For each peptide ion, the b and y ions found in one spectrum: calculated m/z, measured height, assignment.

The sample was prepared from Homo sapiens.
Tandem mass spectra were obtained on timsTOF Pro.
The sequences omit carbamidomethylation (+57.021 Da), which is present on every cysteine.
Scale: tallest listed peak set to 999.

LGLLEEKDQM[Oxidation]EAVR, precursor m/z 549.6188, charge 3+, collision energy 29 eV
284.197	276	b3
345.224	227	y3
474.267	337	y4
496.745	398	y8++
561.266	411	y9++
587.295	515	b10++
621.302	999	y5
625.788	178	y10++
682.330	411	y11++
738.872	135	y12++
749.361	61	y6
767.383	374	y13++
864.388	276	y7
992.483	270	y8
1121.526	208	y9

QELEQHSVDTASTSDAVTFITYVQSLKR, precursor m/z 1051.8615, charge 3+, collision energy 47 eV
258.108	431	b2
316.198	852	y5++
371.193	578	b3
416.298	504	y3
447.264	568	y7++
497.788	192	y8++
500.235	861	b4
503.330	495	y4
533.744	825	b9++
554.330	247	y9++
584.267	660	b10++
627.864	779	y10++
628.294	742	b5
631.389	504	y5
663.302	541	b12++
678.388	999	y11++
727.922	568	y12++
730.457	779	y6
763.440	660	y13++
765.353	119	b6
814.855	724	b15++
820.954	284	y14++
850.374	202	b16++
852.385	541	b7
864.470	706	y15++
893.520	376	y7
899.908	641	b17++
914.994	495	y16++
950.432	275	b18++
951.453	541	b8
958.510	605	y17++
994.568	238	y8
1044.552	504	y19++
1066.480	477	b9
1080.508	724	b20++
1102.066	458	y20++
1107.652	798	y9
1195.116	586	y22++
1212.564	92	b22++
1238.565	257	b11
1254.720	220	y10
1263.645	412	y23++
1325.597	183	b12
1355.768	669	y11

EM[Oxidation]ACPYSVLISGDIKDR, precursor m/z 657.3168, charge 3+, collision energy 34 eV
277.085	591	b2
290.146	207	y2
348.122	418	b3
395.706	216	y7++
418.241	317	y3
452.248	370	y8++
508.153	456	b4
508.790	331	y9++
531.325	668	y4
558.325	793	y10++
601.841	259	y11++
605.206	283	b5
646.352	346	y5
683.372	96	y12++
703.373	528	y6
731.899	744	y13++
768.269	235	b6
790.405	999	y7
811.914	413	y14++
847.433	375	y15++
855.301	226	b7
903.489	773	y8
954.370	226	b8
1016.573	375	y9
1067.454	207	b9
1115.642	216	y10
1202.674	207	y11
1462.790	144	y13

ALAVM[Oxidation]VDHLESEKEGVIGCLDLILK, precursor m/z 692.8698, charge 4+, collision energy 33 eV
256.166	650	b3
260.197	491	y2
373.281	341	y3
437.757	999	y7++
466.268	626	y8++
486.365	341	y4
548.279	468	b10++
601.392	222	y5
714.476	270	y6
716.365	745	b7
729.423	428	y13++
784.885	460	b14++
813.396	333	b15++
837.461	507	y15++
853.424	270	b8
862.930	523	b16++
874.507	539	y7
901.982	547	y16++
931.528	777	y8
1027.054	365	y18++
1044.612	452	y9
1084.540	428	b20++
1084.567	428	y19++
1134.101	460	y20++
1142.053	301	b21++
1200.702	333	y11
1329.745	278	y12
1457.840	79	y13

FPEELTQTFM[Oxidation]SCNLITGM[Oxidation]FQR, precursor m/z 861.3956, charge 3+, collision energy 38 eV
303.178	594	y2
374.171	603	b3
378.179	999	y6++
450.246	773	y3
503.214	367	b4
597.281	462	y4
616.298	433	b5
654.303	405	y5
717.345	358	b6
745.333	113	y12++
755.350	801	y6
818.868	433	y13++
845.404	575	b7
868.435	547	y7
933.421	697	y15++
946.452	566	b8
981.519	509	y8
1093.520	556	b9
1095.562	622	y9
1169.529	94	y19++
1240.555	462	b10
1255.592	660	y10
1327.588	292	b11

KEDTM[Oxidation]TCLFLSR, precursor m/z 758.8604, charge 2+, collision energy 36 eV
258.145	890	b2
262.151	574	y2
373.172	841	b3
375.235	999	y3
474.219	742	b4
522.303	504	y4
635.388	702	y5
795.418	821	y6
882.333	99	b7
896.466	900	y7
995.417	366	b8
1043.501	317	y8
1144.549	99	y9
1259.576	534	y10

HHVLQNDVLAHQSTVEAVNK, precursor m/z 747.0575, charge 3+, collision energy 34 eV
244.142	262	b4++
261.156	335	y2
275.125	223	b2
360.224	541	y3
374.194	424	b3
422.707	988	b7++
431.261	402	y4
472.241	999	b8++
487.278	312	b4
528.783	530	b9++
556.788	597	y10++
560.304	318	y5
564.301	458	b10++
592.307	340	y11++
615.336	368	b5
632.831	301	b11++
648.849	463	y12++
659.372	419	y6
696.860	145	b12++
740.376	173	b13++
760.420	352	y7
790.900	240	b14++
812.918	290	y15++
840.434	273	b15++
844.406	296	b7
847.452	134	y8
904.956	569	b16++
933.489	380	y17++
940.474	698	b17++
943.474	73	b8
975.511	128	y9
983.024	430	y18++
990.008	246	b18++
1047.030	56	b19++
1051.553	413	y19++
1056.558	257	b9
1112.569	229	y10
1127.596	218	b10
1183.607	458	y11
1296.691	128	y12
1510.786	273	y14

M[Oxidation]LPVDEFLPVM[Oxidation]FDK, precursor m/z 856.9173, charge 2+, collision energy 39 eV
457.248	441	b4
556.244	290	y4
655.312	999	y5
752.365	500	y6
848.386	232	b7
865.449	674	y7
961.470	569	b8
1012.517	581	y8
1355.655	325	y11
1452.708	256	y12

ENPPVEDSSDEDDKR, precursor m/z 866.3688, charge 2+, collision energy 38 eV
244.093	557	b2
303.214	999	y2
341.146	579	b3
418.241	526	y3
533.268	153	y4
537.267	427	b5
662.310	549	y5
666.309	282	b6
781.336	389	b7
864.369	602	y7
868.368	381	b8
951.401	610	y8
1066.428	610	y9
1195.471	305	y10
1294.539	313	y11
1314.497	374	b12
1391.592	351	y12
1429.524	313	b13
1488.645	183	y13

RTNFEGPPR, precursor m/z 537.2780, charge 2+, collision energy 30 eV
369.224	414	y3
372.199	539	b3
426.246	819	y4
519.267	531	b4
555.289	437	y5
648.310	695	b5
702.357	484	y6
705.331	999	b6
802.384	86	b7
816.400	336	y7
899.437	304	b8
917.448	421	y8

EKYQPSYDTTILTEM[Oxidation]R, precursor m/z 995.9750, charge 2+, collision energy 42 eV
421.208	569	b3
549.267	888	b4
646.320	999	b5
665.329	819	y5
778.413	347	y6
1011.442	458	b8
1112.490	805	b9
1442.683	139	y12